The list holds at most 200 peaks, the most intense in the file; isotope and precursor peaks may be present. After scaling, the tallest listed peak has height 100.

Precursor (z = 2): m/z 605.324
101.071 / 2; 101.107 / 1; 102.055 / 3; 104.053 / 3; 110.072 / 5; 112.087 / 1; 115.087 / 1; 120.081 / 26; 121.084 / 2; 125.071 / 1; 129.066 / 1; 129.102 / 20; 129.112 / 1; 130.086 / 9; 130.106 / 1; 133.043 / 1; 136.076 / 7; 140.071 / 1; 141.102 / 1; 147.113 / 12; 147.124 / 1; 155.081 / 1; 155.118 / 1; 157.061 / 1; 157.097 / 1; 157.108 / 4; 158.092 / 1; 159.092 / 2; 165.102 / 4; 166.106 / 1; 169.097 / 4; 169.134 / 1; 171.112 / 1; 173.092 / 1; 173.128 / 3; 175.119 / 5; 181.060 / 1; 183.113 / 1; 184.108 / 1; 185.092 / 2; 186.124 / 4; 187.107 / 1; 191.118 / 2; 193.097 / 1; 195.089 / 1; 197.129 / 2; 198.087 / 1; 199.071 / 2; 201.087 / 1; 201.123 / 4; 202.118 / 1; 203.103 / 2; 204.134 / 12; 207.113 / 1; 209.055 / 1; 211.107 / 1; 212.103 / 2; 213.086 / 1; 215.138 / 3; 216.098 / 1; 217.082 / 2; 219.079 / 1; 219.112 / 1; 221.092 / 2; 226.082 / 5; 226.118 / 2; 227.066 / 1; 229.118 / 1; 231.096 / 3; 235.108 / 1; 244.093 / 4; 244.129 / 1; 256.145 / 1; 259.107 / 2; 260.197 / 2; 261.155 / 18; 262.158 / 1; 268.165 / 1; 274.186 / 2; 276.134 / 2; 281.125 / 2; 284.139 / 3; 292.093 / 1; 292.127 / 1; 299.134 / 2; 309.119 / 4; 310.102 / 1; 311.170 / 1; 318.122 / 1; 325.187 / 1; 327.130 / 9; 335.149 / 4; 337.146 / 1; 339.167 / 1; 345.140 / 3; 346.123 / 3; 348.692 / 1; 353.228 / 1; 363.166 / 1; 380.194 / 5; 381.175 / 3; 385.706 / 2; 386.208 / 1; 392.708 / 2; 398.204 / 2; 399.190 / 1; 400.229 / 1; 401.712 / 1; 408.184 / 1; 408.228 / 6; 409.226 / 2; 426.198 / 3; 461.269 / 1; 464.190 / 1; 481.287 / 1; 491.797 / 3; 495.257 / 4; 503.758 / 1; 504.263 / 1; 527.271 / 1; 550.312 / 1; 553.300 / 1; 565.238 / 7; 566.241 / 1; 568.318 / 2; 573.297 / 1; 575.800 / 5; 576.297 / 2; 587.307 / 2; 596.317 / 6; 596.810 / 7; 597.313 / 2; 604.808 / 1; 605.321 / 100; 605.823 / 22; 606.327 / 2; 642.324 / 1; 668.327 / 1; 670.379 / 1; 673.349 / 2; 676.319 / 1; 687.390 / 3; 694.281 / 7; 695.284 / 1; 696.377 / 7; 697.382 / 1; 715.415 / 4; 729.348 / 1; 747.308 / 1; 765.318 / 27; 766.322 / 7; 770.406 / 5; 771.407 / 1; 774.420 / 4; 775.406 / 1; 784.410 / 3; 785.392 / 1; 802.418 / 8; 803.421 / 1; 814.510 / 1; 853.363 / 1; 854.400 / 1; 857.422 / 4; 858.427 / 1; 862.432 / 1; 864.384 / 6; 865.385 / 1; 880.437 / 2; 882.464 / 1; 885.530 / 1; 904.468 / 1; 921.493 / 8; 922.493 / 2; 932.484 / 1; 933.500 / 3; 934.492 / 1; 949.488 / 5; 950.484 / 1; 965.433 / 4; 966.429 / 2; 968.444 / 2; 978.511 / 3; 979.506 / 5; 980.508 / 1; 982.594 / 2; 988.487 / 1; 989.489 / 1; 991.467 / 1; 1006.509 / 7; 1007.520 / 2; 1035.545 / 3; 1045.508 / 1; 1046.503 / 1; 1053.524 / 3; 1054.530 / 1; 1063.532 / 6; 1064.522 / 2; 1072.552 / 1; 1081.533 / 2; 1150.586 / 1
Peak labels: 147.113 = y1 | 204.134 = y2 | 261.155 = y3 | 408.228 = y4 | 495.257 = y5 | 642.324 = y6 | 857.422 = y9 | 527.271 = y11^2 | 353.228 = b3 | 481.287 = b5 | 568.318 = b6 | 802.418 = b8 | 401.712 = b8^2 | 949.488 = b9 | 1006.509 = b10 | 503.758 = b10^2 | 1063.532 = b11 | 129.102 = y1-H2O | 130.086 = y1-NH3 | 186.124 = y2-H2O | 187.107 = y2-NH3 | 244.129 = y3-NH3 | 550.312 = b6-H2O | 784.410 = b8-H2O | 785.392 = b8-NH3 | 392.708 = b8-H2O^2 | 129.112 = a1 | 774.420 = a8 | 921.493 = a9 | 978.511 = a10 | 596.317 = prec-H2O^2 | 596.810 = prec-NH3^2 | 605.321 = prec^2 | 198.087 = int GAS-H2O | 216.098 = int GAS | 292.127 = int SFG | 325.187 = int PVGA | 363.166 = int GASF | 101.107 = imm(K) | 112.087 = imm(R-NH3) | 120.081 = imm(F) | 121.084 = imm(F)+i | 130.106 = y1-H2O+i | 262.158 = y3+i | 504.263 = b10^2+i | 597.313 = prec-NH3^2+i | 605.823 = prec^2+i | 606.327 = prec^2+2i | 803.421 = b8+i | 858.427 = y9+i | 922.493 = a9+i | 950.484 = b9+i | 1007.520 = b10+i
Peptide: RPVGASFSFGGK
Match confidence: 99%
Modified residues: none
Formula: C55H84N16O15
Bonds covered: 9 of 11
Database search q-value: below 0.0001
From protein: Protein transport protein Sec31A (SEC31A, O94979)
Location: 392-403
Observed mass: 1208.633 Da
Residues whose order the peaks leave open: P2-V3, G4-A5
Likely co-fragmented peptide: ELNWDDYKK (2+, m/z 605.79): 553.300 = y4 | 668.327 = y5 | 854.400 = y6 | 968.444 = y7 | 1081.533 = y8

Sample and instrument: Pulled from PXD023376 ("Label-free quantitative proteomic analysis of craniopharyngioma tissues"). Sample species: Homo sapiens. Frozen tumor tissue digested with trypsin; label-free nanoLC-MS/MS on Ultimate 3000 RSLC with EASY-Spray C18 50 cm column coupled to Q Exactive Plus, data-dependent top-15 HCD acquisition. Experimental condition: material: tumor tissue; clinical group: papillary craniopharyngioma. Peptides were produced with trypsin as the protease. Run on Q Exactive Plus, fragmented with HCD.